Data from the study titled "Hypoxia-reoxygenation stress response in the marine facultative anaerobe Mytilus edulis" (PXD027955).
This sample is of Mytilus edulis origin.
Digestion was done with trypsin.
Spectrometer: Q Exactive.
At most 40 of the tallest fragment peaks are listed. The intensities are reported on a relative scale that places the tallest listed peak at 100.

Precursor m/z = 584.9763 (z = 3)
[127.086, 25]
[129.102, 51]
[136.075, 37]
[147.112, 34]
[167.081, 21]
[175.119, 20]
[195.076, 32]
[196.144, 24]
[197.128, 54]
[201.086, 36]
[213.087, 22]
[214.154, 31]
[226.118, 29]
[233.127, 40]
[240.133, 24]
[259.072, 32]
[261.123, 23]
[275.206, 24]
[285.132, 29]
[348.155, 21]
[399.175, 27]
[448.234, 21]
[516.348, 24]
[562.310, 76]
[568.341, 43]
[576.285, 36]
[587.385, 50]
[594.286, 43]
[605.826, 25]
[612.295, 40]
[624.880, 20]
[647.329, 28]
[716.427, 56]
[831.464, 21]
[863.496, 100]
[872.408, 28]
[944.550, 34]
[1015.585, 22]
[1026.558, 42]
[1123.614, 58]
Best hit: QLAETSPYFEALQKK
Match confidence: almost certain, 99%
Theoretical neutral mass: 1751.9094 Da | Share of listed intensity explained: 57% | Bond coverage: 9 of 14 | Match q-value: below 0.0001 | Taxon: Mytilus edulis | Stretches of unproven order: Q1-T5, L12-Q13
Marked peaks:
[127.086, 25] "?"
[129.102, 51] "y1-H2O"
[136.075, 37] "imm Y"
[147.112, 34] "y1"
[167.081, 21] "?"
[175.119, 20] "?"
[195.076, 32] "?"
[196.144, 24] "?"
[197.128, 54] "?"
[201.086, 36] "int(AE)"
[213.087, 22] "?"
[214.154, 31] "a2"
[226.118, 29] "?"
[233.127, 40] "int(PY-CO)"
[240.133, 24] "?"
[259.072, 32] "?"
[261.123, 23] "int(PY)"
[275.206, 24] "y2"
[285.132, 29] "?"
[348.155, 21] "int(SPY)"
[399.175, 27] "?"
[448.234, 21] "?"
[516.348, 24] "y4"
[562.310, 76] "y9(2+)"
[568.341, 43] "?"
[576.285, 36] "?"
[587.385, 50] "y5"
[594.286, 43] "?"
[605.826, 25] "y10(2+)"
[612.295, 40] "b6-H2O"
[624.880, 20] "?"
[647.329, 28] "?"
[716.427, 56] "y6"
[831.464, 21] "?"
[863.496, 100] "y7"
[872.408, 28] "b8-H2O"
[944.550, 34] "?"
[1015.585, 22] "?"
[1026.558, 42] "y8"
[1123.614, 58] "y9"